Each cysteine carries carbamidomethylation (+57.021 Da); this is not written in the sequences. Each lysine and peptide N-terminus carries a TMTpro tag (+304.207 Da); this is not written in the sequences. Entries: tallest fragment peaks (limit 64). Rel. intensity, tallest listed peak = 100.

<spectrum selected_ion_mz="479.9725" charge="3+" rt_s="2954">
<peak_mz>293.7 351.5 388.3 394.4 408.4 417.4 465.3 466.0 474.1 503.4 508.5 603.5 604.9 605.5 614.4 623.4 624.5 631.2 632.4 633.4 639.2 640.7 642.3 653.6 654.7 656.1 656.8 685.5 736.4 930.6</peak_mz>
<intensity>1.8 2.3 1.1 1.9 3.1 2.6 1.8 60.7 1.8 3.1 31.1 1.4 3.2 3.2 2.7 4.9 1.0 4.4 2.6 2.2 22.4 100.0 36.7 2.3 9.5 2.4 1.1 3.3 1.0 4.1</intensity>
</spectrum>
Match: RGIALDGK
Reliability: 0.70
Next best: RGLALDGK (prob. 0.30)
The sequence fits with Ile and with Leu.
Observed mass: 1436.896 Da
Peak identities under the best match: 508.5 (y2) | 623.4 (y3) | 736.4 (y4) | 408.4 (b5^2) | 930.6 (b6) | 466.0 (b6^2) | 605.5 (y3-H2O) | 614.4 (b3-NH3) | 685.5 (b4-NH3) | 624.5 (y3 iso1)

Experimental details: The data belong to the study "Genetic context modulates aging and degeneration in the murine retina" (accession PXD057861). The sample analysed here came from Mus musculus. Conditions of this sample: material: retina; mixed conditions: nine mouse strains at 4, 12 and 18 months, both sexes, plus pooled carrier channel. Protease for the digest: trypsin. The measurements used Orbitrap Eclipse as the mass spectrometer and CID for fragmentation. Fragment masses are of low resolution, good to about 0.5 m/z.